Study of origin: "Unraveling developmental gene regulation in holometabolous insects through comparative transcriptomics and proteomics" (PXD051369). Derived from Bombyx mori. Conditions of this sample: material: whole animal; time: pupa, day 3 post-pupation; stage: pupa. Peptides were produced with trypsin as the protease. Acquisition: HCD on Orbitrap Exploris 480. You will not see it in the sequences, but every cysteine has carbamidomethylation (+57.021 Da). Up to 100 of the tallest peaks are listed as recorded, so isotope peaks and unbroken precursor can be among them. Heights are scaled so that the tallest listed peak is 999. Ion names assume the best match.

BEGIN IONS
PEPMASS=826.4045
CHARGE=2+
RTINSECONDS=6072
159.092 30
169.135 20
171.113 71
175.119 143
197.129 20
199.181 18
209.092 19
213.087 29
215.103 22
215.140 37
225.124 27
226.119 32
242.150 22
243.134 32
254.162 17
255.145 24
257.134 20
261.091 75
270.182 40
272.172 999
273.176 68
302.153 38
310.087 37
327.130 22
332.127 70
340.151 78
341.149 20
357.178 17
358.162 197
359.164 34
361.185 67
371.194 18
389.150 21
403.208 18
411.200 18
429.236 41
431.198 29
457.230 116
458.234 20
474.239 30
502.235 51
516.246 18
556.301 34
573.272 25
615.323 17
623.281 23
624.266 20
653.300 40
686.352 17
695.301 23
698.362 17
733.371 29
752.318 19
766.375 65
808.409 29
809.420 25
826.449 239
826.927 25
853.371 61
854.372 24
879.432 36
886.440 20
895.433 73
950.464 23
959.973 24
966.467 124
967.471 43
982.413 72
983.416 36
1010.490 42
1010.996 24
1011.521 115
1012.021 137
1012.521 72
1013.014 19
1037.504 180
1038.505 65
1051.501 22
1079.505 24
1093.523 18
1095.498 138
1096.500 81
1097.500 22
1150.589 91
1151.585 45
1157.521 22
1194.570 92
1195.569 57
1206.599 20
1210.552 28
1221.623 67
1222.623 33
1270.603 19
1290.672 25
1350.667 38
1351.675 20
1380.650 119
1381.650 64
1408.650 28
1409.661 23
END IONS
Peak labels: 171.113 [b2], 175.119 [y1], 213.087 [DP internal], 215.140 [EL-CO internal], 225.124 [EL-H2O internal], 243.134 [EL internal], 254.162 [y2-H2O], 255.145 [y2-NH3], 261.091 [ME internal], 272.172 [y2], 273.176 [y2 M+1], 302.153 [b3], 332.127 [MEA internal], 431.198 [b4], 474.239 [a5], 502.235 [b5], 516.246 [y4], 615.323 [b6], 653.300 [y5], 686.352 [b7], 886.440 [b9], 895.433 [y7], 966.467 [y8], 967.471 [y8 M+1], 1037.504 [y9], 1038.505 [y9 M+1], 1150.589 [y10], 1151.585 [y10 M+1], 1221.623 [y11], 1222.623 [y11 M+1], 1350.667 [y12], 1351.675 [y12 M+1], 1380.650 [b13], 1381.650 [b13 M+1]
Top candidate: GIMEALAAELHEDPR
Reliability: very likely
Could also be: none in contention
Mods: none | Share of listed intensity explained: 50% | Bonds covered: 12 of 14 | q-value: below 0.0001 | Protein's organism: Bombyx mori | Neutral mass: 1650.794 Da | Order not fixed by the main ion series: G1-I2, E12-D13